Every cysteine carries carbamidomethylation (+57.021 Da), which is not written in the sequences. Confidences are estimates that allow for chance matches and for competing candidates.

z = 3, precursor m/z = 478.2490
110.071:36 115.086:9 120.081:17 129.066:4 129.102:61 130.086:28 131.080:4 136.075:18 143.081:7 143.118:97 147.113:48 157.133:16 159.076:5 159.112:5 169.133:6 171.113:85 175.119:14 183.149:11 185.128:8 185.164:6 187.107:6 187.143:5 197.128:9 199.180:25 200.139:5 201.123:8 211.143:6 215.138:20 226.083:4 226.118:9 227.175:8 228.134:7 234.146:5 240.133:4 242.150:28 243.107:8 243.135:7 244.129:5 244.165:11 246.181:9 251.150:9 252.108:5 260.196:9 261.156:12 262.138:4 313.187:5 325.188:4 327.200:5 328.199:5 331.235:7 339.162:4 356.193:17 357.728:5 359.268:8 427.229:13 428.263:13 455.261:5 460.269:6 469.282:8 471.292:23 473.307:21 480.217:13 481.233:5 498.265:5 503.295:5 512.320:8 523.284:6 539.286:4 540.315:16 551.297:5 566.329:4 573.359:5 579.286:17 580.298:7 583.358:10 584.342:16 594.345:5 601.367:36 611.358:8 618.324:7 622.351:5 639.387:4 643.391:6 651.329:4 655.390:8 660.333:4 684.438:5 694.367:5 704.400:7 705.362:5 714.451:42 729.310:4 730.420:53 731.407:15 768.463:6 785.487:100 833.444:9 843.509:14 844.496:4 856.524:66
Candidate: LENDKEMLEALK - 0.90
Mods: none
Error: -1.9 ppm
Share of listed intensity explained: 15%
Backbone bonds with an ion: 8 of 11
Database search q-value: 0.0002
Protein's organism: Mus musculus
Order not fixed by the main ion series: N3-K5, L8-E9
Assigned peaks:
y(1)-H2O 129.10
y(1)-NH3 130.09
y(1) 147.11
a(2) 215.14
b(2) 243.14
y(2) 260.20
y(3) 331.24
b(3)-H2O 339.16
y(5) 573.36
y(11)-H2O++ 651.33
y(11)++ 660.33
y(6) 704.40
y(7) 833.44
Likely also present: VAALQNLVK [z=2] - b(2) 171.11, b(3) 242.15, y(2) 246.18, y(4) 473.31, y(5) 601.37, y(6) 714.45, y(7) 785.49, y(8) 856.52

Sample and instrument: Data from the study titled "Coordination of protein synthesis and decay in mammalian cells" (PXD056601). Biological source: Mus musculus. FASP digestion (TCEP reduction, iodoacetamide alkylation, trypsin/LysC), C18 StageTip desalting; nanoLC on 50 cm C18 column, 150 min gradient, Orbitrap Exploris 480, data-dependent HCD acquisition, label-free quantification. Digestion protease: trypsin. Instrument used: Orbitrap Exploris 480. Fragmentation used: HCD.